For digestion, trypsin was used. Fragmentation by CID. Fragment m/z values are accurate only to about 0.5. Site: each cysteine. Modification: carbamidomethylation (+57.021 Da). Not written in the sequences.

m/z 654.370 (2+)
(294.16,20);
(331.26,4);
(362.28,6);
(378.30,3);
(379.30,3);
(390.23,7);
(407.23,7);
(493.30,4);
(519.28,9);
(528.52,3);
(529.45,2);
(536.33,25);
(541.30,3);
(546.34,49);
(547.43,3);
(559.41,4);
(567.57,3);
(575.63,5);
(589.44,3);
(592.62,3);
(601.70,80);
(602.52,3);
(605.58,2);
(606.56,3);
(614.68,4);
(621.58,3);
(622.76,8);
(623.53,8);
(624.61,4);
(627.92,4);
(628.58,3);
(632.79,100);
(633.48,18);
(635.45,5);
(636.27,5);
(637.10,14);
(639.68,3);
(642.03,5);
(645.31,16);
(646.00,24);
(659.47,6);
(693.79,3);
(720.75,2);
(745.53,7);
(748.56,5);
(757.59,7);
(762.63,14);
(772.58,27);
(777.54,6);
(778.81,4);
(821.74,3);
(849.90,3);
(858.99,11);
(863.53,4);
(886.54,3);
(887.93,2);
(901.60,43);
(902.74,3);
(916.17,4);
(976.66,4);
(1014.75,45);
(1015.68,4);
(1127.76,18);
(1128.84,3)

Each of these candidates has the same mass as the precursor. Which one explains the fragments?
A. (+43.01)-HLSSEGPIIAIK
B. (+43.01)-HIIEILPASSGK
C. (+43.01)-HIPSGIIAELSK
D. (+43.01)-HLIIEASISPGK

B, peptide (+43.01)-HIIEILPASSGK. For the b and y ions, the match counts are 4 for A, 11 for B, 4 for C and 7 for D.

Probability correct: 85%
Peak assignments: 294.16 (b2); 378.30 (y4); 379.30 (a3); 407.23 (b3); 536.33 (b4); 546.34 (y6); 547.43 (y6+i); 645.31 (precursor-H2O^2); 659.47 (y7); 762.63 (b6); 772.58 (y8); 901.60 (y9); 902.74 (y9+i); 1014.75 (y10); 1015.68 (y10+i); 1127.76 (y11); 1128.84 (y11+i)